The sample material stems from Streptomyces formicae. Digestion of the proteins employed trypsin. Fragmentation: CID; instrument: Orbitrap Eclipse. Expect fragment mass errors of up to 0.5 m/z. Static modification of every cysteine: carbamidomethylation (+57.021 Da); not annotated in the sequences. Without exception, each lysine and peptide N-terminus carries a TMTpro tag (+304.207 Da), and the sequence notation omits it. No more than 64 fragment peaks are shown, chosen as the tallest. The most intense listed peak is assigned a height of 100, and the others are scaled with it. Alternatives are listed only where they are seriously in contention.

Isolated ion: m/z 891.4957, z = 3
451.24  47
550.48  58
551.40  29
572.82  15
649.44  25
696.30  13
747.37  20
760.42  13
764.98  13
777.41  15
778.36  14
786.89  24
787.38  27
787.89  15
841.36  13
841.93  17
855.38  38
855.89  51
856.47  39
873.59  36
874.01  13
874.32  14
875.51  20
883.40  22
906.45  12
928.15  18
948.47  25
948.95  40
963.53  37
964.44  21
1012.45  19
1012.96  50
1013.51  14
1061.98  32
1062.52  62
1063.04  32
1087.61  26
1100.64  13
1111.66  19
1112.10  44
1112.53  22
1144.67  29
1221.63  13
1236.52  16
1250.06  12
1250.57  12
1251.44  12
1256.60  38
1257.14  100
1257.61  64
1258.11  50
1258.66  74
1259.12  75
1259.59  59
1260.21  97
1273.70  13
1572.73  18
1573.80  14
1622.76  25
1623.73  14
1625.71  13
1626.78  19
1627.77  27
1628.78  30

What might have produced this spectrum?
EKYDEVAEHGEQVVK 99%

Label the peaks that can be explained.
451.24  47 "y1"
550.48  58 "y2"
551.40  29 "?"
572.82  15 "b4++"
649.44  25 "y3"
696.30  13 "?"
747.37  20 "y14+++"
760.42  13 "y4-NH3"
764.98  13 "y11++"
777.41  15 "y4"
778.36  14 "?"
786.89  24 "?"
787.38  27 "b8++"
787.89  15 "?"
841.36  13 "?"
841.93  17 "?"
855.38  38 "?"
855.89  51 "b9++"
856.47  39 "?"
873.59  36 "?"
874.01  13 "?"
874.32  14 "?"
875.51  20 "?"
883.40  22 "?"
906.45  12 "y5"
928.15  18 "?"
948.47  25 "?"
948.95  40 "b11++"
963.53  37 "y6"
964.44  21 "y6 isotope"
1012.45  19 "?"
1012.96  50 "b12++"
1013.51  14 "?"
1061.98  32 "?"
1062.52  62 "b13++"
1063.04  32 "?"
1087.61  26 "?"
1100.64  13 "y7"
1111.66  19 "?"
1112.10  44 "?"
1112.53  22 "?"
1144.67  29 "b4"
1221.63  13 "?"
1236.52  16 "?"
1250.06  12 "?"
1250.57  12 "?"
1251.44  12 "?"
1256.60  38 "?"
1257.14  100 "?"
1257.61  64 "?"
1258.11  50 "?"
1258.66  74 "?"
1259.12  75 "?"
1259.59  59 "?"
1260.21  97 "?"
1273.70  13 "b5"
1572.73  18 "b8"
1573.80  14 "b8 isotope"
1622.76  25 "?"
1623.73  14 "?"
1625.71  13 "?"
1626.78  19 "y12-NH3"
1627.77  27 "?"
1628.78  30 "?"

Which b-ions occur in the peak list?
b4, b5, b8, b9, b11, b12 and b13.